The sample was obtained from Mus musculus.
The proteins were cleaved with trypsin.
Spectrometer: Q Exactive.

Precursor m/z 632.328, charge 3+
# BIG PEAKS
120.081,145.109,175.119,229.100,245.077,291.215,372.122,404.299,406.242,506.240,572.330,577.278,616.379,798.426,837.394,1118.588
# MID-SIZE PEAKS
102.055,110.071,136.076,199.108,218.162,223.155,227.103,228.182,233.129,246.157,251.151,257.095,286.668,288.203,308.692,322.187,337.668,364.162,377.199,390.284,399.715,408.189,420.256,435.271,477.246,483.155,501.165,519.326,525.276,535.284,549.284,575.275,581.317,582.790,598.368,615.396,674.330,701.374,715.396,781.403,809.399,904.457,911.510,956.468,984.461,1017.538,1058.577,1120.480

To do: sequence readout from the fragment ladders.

At charge 3+, a precursor m/z of 632.328 gives a neutral mass of 1893.962 Da.

From a start of water plus a proton (19.018), the y ions read from the C-terminal end:
y1 175.119: +156.101 = R
y2 322.187: +147.068 = F
y3 435.271: +113.084 = L/I
y4 572.330: +137.059 = H
y5 701.374: +129.044 = E
y6 798.426: +97.052 = P
y7 911.510: +113.084 = L/I
y8 1058.577: +147.067 = F
Whole peptide (MH+) minus the last y ion: 836.39 = an unresolved gap

From the N-terminus, the b series, with one proton (1.007) as its origin:
b1 246.157: +245.150 = T with the terminal +144.10
b2 377.199: +131.042 = M
b3 506.240: +129.041 = E
b4 577.278: +71.038 = A
b5 674.330: +97.052 = P
b6 837.394: +163.064 = Y
b7 984.461: +147.067 = F

The sequence assigned to this spectrum is [iTRAQ4plex]-TMEAPYFLPEHIFR, and its computed mass is 1893.957 Da. The ladders do not distinguish L from I.

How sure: 0.99
Interpreted peaks: [(102.06, "Imm-E"), (110.07, "Imm-H"), (120.08, "Imm-F"), (136.08, "Imm-Y"), (145.11, "tag ion"), (175.12, "y1"), (199.11, "internal PE-CO"), (218.16, "a1"), (223.16, "internal HI-CO"), (227.10, "internal PE"), (246.16, "b1"), (251.15, "internal HI"), (286.67, "y4++"), (322.19, "y2"), (364.16, "internal PEH"), (377.20, "b2"), (399.72, "y6++"), (408.19, "internal PYF"), (435.27, "y3"), (477.25, "internal LPEH"), (506.24, "b3"), (549.28, "a4"), (572.33, "y4"), (577.28, "b4"), (674.33, "b5"), (701.37, "y5"), (781.40, "y6-NH3"), (798.43, "y6"), (809.40, "a6"), (837.39, "b6"), (911.51, "y7"), (956.47, "a7"), (984.46, "b7"), (1058.58, "y8")]